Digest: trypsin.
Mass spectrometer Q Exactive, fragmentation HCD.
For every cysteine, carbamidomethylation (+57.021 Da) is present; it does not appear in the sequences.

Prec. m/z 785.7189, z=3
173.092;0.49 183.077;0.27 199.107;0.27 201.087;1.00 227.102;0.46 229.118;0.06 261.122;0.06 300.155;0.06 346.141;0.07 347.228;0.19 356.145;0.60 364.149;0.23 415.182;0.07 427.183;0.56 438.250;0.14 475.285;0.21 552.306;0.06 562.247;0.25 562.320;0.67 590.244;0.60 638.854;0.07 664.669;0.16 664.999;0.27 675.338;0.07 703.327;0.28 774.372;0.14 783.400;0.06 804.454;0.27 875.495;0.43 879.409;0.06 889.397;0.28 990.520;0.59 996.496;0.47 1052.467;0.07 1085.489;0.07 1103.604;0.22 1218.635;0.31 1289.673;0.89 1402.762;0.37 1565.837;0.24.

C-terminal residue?
Lysine (K).

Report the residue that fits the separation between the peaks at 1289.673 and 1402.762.
With a residue mass of 113.084, leucine or isoleucine (L/I) matches the gap of 113.089.

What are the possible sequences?
EAYPEEAYIADLDAK[GG]SGASLK
Assignment confidence: 99%

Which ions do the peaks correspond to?
347.228 -> y3, 475.285 -> y5, 562.320 -> y6, 804.454 -> y7, 875.495 -> y8, 438.250 -> y8 2+, 990.520 -> y9, 1103.604 -> y10, 552.306 -> y10 2+, 1218.635 -> y11, 1289.673 -> y12, 1402.762 -> y13, 1565.837 -> y14, 783.400 -> y14 2+, 996.496 -> y18 2+, 664.669 -> y18 3+, 201.087 -> b2, 364.149 -> b3, 590.244 -> b5, 183.077 -> b2-H2O, 346.141 -> b3-H2O, 173.092 -> a2, 562.247 -> a5, 199.107 -> PE-CO internal, 227.102 -> PE internal, 229.118 -> DL internal, 261.122 -> YP internal, 300.155 -> IAD internal, 356.145 -> PEE internal, 415.182 -> ADLD internal, 427.183 -> PEEA internal, 703.327 -> PEEAYI internal, 664.999 -> y18 3+ iso1